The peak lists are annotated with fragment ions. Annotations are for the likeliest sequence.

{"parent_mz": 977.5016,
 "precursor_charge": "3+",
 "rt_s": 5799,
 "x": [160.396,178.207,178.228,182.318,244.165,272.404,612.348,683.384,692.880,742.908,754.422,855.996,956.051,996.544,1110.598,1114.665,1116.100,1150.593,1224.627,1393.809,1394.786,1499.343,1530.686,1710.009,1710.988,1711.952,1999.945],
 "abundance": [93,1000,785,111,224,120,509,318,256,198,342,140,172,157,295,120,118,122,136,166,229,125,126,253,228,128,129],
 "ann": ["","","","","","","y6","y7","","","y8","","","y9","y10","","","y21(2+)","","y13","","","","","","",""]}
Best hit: LPSSVFASEFEEDVGLLNK(+114.04)AAPVSGPR (prob. 0.90)
Modified residues: a diglycine remnant of ubiquitin on K19
Formula: C130H204N34O43
Precursor error: +0.3 ppm
Backbone bonds with an ion: 7 of 26
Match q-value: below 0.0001
Source protein: Protein LTV1 homolog (LTV1, Q96GA3)
Residues: 109-135
Order not fixed by the main ion series: L1-F6, A7-V14, G15-L17, P22-R27

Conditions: This one is from Homo sapiens. Sample conditions: strain: HEK293T; material: cells; genotype: mysterin RZ finger mutant (H4509A) overexpression; extract: K-ε-GG ubiquitin remnant peptide enrichment. Protease used: trypsin. Fragmentation was carried out by HCD, with Orbitrap Fusion Lumos as the instrument.